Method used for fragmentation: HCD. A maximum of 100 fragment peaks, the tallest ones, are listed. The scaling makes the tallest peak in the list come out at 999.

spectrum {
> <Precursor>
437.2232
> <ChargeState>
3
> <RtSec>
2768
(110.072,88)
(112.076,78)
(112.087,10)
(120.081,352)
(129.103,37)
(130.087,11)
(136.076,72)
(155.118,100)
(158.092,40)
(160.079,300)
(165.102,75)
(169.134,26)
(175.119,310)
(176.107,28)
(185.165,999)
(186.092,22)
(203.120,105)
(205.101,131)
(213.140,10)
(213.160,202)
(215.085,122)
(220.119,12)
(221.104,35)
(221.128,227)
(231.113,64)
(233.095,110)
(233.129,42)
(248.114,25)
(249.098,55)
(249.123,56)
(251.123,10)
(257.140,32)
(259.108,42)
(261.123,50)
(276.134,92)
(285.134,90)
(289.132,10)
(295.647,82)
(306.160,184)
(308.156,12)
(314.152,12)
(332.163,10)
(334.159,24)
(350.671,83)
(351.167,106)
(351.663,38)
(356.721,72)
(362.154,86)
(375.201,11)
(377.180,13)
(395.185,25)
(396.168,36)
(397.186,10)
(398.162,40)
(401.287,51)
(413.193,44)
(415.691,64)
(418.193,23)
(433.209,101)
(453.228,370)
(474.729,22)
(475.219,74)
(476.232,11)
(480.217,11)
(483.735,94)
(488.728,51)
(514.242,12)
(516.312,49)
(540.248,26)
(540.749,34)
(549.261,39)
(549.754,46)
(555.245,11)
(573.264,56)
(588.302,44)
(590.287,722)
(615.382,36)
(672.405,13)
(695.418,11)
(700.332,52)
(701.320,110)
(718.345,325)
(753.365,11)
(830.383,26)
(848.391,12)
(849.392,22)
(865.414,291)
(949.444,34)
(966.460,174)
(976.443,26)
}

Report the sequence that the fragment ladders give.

The precursor sits at m/z 437.2232 with charge 3+, so the neutral mass is 1308.648 Da.

The y series is read from the C-terminus and starts from water plus a proton (19.018):
y1 175.119: +156.101 = R
y2 306.160: +131.041 = M
y3 453.228: +147.068 = F
y4 590.287: +137.059 = H
y5 718.345: +128.058 = Q
y6 865.414: +147.069 = F
y7 966.460: +101.046 = T
From the last y ion to the whole peptide (MH+): 343.20 = unidentified residues

What the steps support is <343.20>TFQHFMR; they leave the rest open.

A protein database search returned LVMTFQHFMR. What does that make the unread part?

The gap of 343.20 is LVM, calculated 343.193.
The whole peptide comes to 1308.647 Da, against 1308.648 measured.

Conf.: 99%
Peak annotations: H immonium (110.072) | R-NH3 immonium (112.087) | F immonium (120.081) | y1-NH3 (158.092) | y1 (175.119) | a2 (185.165) | internal MT-CO (205.101) | b2 (213.160) | internal MT-H2O (215.085) | internal TF-CO (221.128) | internal TF-H2O (231.113) | internal MT (233.095) | internal TF (249.123) | internal HF-CO (257.140) | internal FQ (276.134) | internal HF (285.134) | y2-NH3 (289.132) | y4++ (295.647) | y2 (306.160) | internal VMT-H2O (314.152) | internal VMT (332.163) | internal TFQ (377.180) | internal FQH (413.193) | y6++ (433.209) | y3 (453.228) | y7-H2O++ (474.729) | y7-NH3++ (475.219) | y7++ (483.735) | internal TFQH (514.242) | y8-H2O++ (540.248) | y8-H2O++ isotope (540.749) | y4-NH3 (573.264) | y4 (590.287) | y5-NH3 (701.320) | y5 (718.345) | y6-NH3 (848.391) | y6 (865.414) | y7 (966.460)